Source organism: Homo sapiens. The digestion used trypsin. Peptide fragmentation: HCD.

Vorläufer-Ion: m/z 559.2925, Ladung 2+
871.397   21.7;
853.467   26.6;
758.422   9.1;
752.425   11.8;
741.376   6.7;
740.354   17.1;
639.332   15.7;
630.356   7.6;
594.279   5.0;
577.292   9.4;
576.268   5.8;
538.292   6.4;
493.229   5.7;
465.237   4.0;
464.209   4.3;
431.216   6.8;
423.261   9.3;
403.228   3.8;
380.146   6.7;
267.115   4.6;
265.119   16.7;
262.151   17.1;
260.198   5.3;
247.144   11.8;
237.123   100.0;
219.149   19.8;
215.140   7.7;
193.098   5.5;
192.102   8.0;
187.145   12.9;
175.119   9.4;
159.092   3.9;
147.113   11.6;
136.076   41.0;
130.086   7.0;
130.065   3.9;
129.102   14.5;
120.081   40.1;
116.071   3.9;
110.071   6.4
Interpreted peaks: y1 at 147.113, y2 at 260.198, y3 at 423.261, y4 at 538.292, y5 at 639.332, y6 at 752.425, y7 at 853.467, b2 at 265.119, y1-H2O at 129.102, y1-NH3 at 130.086, a2 at 237.123, internal TL-CO at 187.145, internal TL at 215.140, internal TDY at 380.146, internal TLTD at 431.216, internal LTDY at 493.229, Imm-Y at 136.076
Candidate: TYTLTDYLK
ID confidence: near certain
Alternative assignments: none
Modifications: none
Chemical formula: C52H80N10O17
Calculated monoisotopic mass: 1116.5703 Da
Precursor error: +0.1 ppm
Protein: Dipeptidyl peptidase 4 (DPP4, P27487)
Position in protein: 42-50
Organism: Homo sapiens
Residues the ladder does not order: T1-Y2